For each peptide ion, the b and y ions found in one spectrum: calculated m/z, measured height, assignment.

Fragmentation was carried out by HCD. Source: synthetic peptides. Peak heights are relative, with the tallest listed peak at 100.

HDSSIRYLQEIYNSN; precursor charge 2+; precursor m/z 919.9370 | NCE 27
[220.093, 4.2] "y2"; [253.093, 45.8] "b2"; [334.136, 12.5] "y3"; [340.125, 6.2] "b3"; [497.199, 18.8] "y4"; [540.241, 4.2] "b5"; [550.778, 8.3] "b9 2+"; [610.283, 4.2] "y5"; [615.299, 100.0] "b10 2+"; [671.841, 100.0] "b11 2+";
[696.342, 8.3] "b6"; [753.373, 64.6] "b12 2+"; [810.394, 68.8] "b13 2+"; [853.910, 50.0] "b14 2+"; [859.406, 4.2] "b7"; [867.384, 6.2] "y7"; [972.490, 20.8] "b8"; [1100.548, 22.9] "b9"; [1229.591, 39.6] "b10"; [1342.675, 54.2] "b11";
[1505.738, 18.8] "b12"; [1586.781, 14.6] "y13"; [1701.808, 6.2] "y14"

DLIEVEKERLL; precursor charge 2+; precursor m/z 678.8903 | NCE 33
[132.102, 2.0] "y1"; [229.118, 100.0] "b2"; [245.186, 3.0] "y2"; [329.716, 3.0] "y5 2+"; [342.202, 43.0] "b3"; [394.237, 3.0] "y6 2+"; [401.287, 16.0] "y3"; [443.771, 14.0] "y7 2+"; [471.245, 26.0] "b4"; [508.293, 31.0] "y8 2+";
[530.330, 21.0] "y4"; [556.801, 15.0] "b9 2+"; [564.835, 41.0] "y9 2+"; [570.313, 4.0] "b5"; [613.343, 4.0] "b10 2+"; [621.377, 8.0] "y10 2+"; [658.425, 38.0] "y5"; [787.467, 74.0] "y6"; [886.536, 64.0] "y7"; [1015.578, 85.0] "y8";
[1128.662, 22.0] "y9"

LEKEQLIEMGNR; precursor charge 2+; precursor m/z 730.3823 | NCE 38
[175.119, 37.0] "y1"; [243.134, 22.0] "b2"; [289.162, 3.0] "y2"; [346.183, 24.0] "y3"; [371.229, 7.0] "b3"; [477.224, 61.0] "y4"; [500.271, 32.0] "b4"; [606.266, 66.0] "y5"; [609.319, 25.0] "y10 2+"; [628.330, 7.0] "b5";
[719.350, 82.0] "y6"; [741.414, 7.0] "b6"; [832.435, 78.0] "y7"; [960.493, 88.0] "y8"; [1089.536, 100.0] "y9"; [1217.631, 30.0] "y10"

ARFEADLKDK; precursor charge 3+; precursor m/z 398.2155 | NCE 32
[147.113, 17.0] "y1"; [228.146, 36.0] "b2"; [252.163, 32.0] "y4 2+"; [252.632, 3.0] "b4 2+"; [262.140, 52.0] "y2"; [375.214, 26.0] "b3"; [390.235, 55.0] "y3"; [503.319, 19.0] "y4"; [504.257, 72.0] "b4"; [523.767, 7.0] "b9 2+";
[575.294, 23.0] "b5"; [618.346, 33.0] "y5"; [689.383, 7.0] "y6"; [690.321, 100.0] "b6"; [803.405, 10.0] "b7"

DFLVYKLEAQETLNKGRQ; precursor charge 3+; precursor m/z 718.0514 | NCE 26
[263.103, 38.5] "b2"; [360.199, 7.7] "y3"; [376.187, 53.9] "b3"; [408.738, 15.4] "y7 2+"; [475.255, 23.1] "b4"; [572.807, 7.7] "y10 2+"; [602.337, 15.4] "y5"; [637.328, 7.7] "y11 2+"; [693.870, 30.8] "y12 2+"; [757.918, 38.5] "y13 2+";
[816.469, 7.7] "y7"; [839.450, 100.0] "y14 2+"; [888.984, 46.1] "y15 2+"; [945.511, 23.1] "y8"

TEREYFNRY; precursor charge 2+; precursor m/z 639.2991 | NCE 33
[182.081, 17.0] "y1"; [231.098, 39.0] "b2"; [338.182, 13.0] "y2"; [340.156, 2.0] "b5 2+"; [387.199, 28.0] "b3"; [452.225, 22.0] "y3"; [470.712, 2.0] "b7 2+"; [516.241, 33.0] "b4"; [524.254, 100.0] "y7 2+"; [548.762, 65.0] "b8 2+";
[588.775, 14.0] "y8 2+"; [599.294, 59.0] "y4"; [679.305, 41.0] "b5"; [762.357, 63.0] "y5"; [826.373, 37.0] "b6"; [891.400, 68.0] "y6"; [940.416, 35.0] "b7"

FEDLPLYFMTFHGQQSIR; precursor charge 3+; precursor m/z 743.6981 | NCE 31
[175.119, 13.0] "y1"; [277.118, 45.0] "b2"; [288.203, 5.0] "y2"; [392.145, 100.0] "b3"; [505.229, 5.0] "b4"; [537.278, 5.0] "y9 2+"; [602.798, 7.0] "y10 2+"; [676.332, 13.0] "y11 2+"; [688.374, 30.0] "y6"; [757.864, 25.0] "y12 2+";
[814.406, 11.0] "y13 2+"; [825.433, 28.0] "y7"; [862.932, 58.0] "y14 2+"; [919.475, 6.0] "y15 2+"; [972.501, 16.0] "y8"; [976.988, 9.0] "y16 2+"; [1073.549, 29.0] "y9"; [1204.589, 22.0] "y10"; [1351.658, 20.0] "y11"; [1514.721, 10.0] "y12"

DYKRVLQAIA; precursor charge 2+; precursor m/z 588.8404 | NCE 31
[203.139, 21.0] "y2"; [274.176, 3.0] "y3"; [279.098, 8.0] "b2"; [388.227, 4.0] "b6 2+"; [402.235, 3.0] "y4"; [449.795, 4.0] "y8 2+"; [452.256, 13.0] "b7 2+"; [487.775, 100.0] "b8 2+"; [531.327, 13.0] "y9 2+"; [544.317, 43.0] "b9 2+";
[563.294, 5.0] "b4"; [662.362, 5.0] "b5"; [770.488, 4.0] "y7"; [775.446, 12.0] "b6"; [898.583, 4.0] "y8"; [903.505, 16.0] "b7"; [974.542, 40.0] "b8"

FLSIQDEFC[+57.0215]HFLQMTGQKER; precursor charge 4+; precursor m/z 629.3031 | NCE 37
[175.119, 57.5] "y1"; [240.133, 15.1] "y6 3+"; [261.160, 74.0] "b2"; [304.162, 12.3] "y2"; [348.192, 27.4] "b3"; [432.257, 19.2] "y3"; [512.247, 16.4] "y12 3+"; [560.315, 27.4] "y4"; [617.337, 78.1] "y5"; [619.322, 15.1] "y10 2+";
[687.851, 41.1] "y11 2+"; [718.384, 100.0] "y6"; [767.866, 15.1] "y12 2+"; [833.404, 12.3] "b7"; [841.401, 28.8] "y13 2+"; [849.425, 79.4] "y7"; [905.922, 15.1] "y14 2+"; [963.435, 68.5] "y15 2+"; [977.483, 75.3] "y8"; [1027.465, 19.2] "y16 2+";
[1090.567, 57.5] "y9"; [1237.636, 56.2] "y10"; [1374.695, 13.7] "y11"

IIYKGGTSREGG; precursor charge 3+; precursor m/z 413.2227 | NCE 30
[227.175, 5.0] "b2"; [418.204, 2.0] "y4"; [424.715, 53.0] "y9 2+"; [505.237, 5.0] "y5"; [506.246, 36.0] "y10 2+"; [562.788, 20.0] "y11 2+"; [606.284, 3.0] "y6"; [663.306, 9.0] "y7"; [720.327, 100.0] "y8"; [848.422, 19.0] "y9";
[1011.485, 2.0] "y10"

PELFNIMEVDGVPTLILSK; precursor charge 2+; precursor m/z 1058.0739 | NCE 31
[147.113, 13.0] "y1"; [227.103, 81.0] "b2"; [234.145, 29.0] "y2"; [340.187, 73.0] "b3"; [347.229, 23.0] "y3"; [460.313, 17.0] "y4"; [487.255, 20.0] "b4"; [573.397, 6.0] "y5"; [601.298, 34.0] "b5"; [714.382, 30.0] "b6";
[771.497, 100.0] "y7"; [845.423, 5.0] "b7"; [927.587, 18.0] "y9"; [974.465, 11.0] "b8"; [1042.614, 24.0] "y10"; [1141.683, 13.0] "y11"; [1270.725, 16.0] "y12"; [1344.650, 6.0] "b12"; [1401.766, 21.0] "y13"; [1514.850, 5.0] "y14"